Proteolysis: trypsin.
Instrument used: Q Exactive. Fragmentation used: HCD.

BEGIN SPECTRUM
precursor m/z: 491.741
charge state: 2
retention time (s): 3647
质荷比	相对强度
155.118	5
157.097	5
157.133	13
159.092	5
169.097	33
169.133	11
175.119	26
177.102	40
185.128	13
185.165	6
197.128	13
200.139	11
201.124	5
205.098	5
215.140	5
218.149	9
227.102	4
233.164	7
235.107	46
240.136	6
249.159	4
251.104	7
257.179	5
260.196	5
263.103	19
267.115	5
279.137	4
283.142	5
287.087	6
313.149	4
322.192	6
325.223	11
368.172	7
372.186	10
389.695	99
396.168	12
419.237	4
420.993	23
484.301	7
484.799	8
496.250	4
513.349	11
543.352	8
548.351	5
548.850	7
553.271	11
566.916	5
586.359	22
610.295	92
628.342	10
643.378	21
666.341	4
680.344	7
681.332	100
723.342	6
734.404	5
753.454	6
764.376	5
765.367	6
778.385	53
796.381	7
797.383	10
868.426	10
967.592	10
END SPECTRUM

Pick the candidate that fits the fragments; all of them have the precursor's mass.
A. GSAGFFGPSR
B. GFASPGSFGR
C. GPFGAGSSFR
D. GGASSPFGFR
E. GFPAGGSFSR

E

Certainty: firm, 99%
Labelled peaks: 169.097 (int. PA), 175.119 (y1), 177.102 (a2), 205.098 (b2), 235.107 (int. SF), 283.142 (int. PAGG), 389.695 (y8^2+), 496.250 (y4), 553.271 (y5), 610.295 (y6), 681.332 (y7), 778.385 (y8)